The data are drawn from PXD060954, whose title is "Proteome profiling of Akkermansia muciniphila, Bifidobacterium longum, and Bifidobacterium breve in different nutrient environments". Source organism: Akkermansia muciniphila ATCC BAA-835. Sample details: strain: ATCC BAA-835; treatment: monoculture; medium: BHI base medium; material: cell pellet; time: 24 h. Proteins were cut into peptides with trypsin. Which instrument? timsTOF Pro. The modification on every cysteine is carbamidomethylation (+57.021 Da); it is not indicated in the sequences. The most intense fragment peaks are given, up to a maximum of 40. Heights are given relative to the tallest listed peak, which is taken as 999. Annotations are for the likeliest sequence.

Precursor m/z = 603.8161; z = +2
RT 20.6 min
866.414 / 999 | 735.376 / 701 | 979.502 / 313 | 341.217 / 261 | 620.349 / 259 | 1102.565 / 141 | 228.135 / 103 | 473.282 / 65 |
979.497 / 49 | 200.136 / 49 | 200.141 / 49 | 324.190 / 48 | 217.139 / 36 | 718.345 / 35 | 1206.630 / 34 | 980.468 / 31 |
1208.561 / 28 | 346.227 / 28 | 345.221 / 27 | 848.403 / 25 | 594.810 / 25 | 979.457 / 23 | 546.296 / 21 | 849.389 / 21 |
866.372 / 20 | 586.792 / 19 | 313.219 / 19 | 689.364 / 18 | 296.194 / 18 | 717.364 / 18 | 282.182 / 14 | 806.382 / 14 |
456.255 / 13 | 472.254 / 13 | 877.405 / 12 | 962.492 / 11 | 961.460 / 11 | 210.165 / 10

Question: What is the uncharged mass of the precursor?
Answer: M = (m/z − 1.00728) × 2 = 1205.618 Da.

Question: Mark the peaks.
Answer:
345.221 y_3
473.282 y_4
620.349 y_5
735.376 y_6
866.414 y_7
979.502 y_8
228.135 b_2
341.217 b_3
472.254 b_4
456.255 y_4-NH3
718.345 y_6-NH3
849.389 y_7-NH3
324.190 b_3-NH3
200.141 a_2
313.219 a_3
594.810 precursor-H2O 2+
1206.630 precursor

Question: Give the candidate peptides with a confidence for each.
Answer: NLIMN(deam)FQGLR
Confidence: 0.99

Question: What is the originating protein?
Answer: Uncharacterized protein (Amuc_0362, B2UMZ5), residues 96 to 105.